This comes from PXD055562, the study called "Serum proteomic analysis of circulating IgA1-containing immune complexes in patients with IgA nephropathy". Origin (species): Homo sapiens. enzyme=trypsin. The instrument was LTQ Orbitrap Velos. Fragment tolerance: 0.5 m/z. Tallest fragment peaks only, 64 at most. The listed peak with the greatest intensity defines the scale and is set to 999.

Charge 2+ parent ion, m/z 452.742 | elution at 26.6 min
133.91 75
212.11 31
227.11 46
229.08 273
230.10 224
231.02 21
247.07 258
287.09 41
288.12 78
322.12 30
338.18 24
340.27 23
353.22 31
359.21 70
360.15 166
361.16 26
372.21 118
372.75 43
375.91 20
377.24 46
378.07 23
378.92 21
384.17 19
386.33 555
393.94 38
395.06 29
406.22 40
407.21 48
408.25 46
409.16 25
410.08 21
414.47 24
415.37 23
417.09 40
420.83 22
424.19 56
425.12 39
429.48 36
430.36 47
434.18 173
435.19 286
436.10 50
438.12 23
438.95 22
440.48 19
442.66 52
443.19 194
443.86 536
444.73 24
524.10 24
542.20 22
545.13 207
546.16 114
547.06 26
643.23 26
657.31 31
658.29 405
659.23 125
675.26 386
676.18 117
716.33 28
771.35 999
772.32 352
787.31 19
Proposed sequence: TKEEEIR
Match probability: 60%
Matched peaks: 443.86 -> precursor-H2O++; 658.29 -> y5-NH3+; 675.26 -> y5+; 230.10 -> b2+; 659.23 -> y5-NH3+ 13C; 676.18 -> y5+ 13C; 288.12 -> y2+; 359.21 -> b3+; 417.09 -> y3+; 657.31 -> y5-H2O+; 212.11 -> b2-H2O+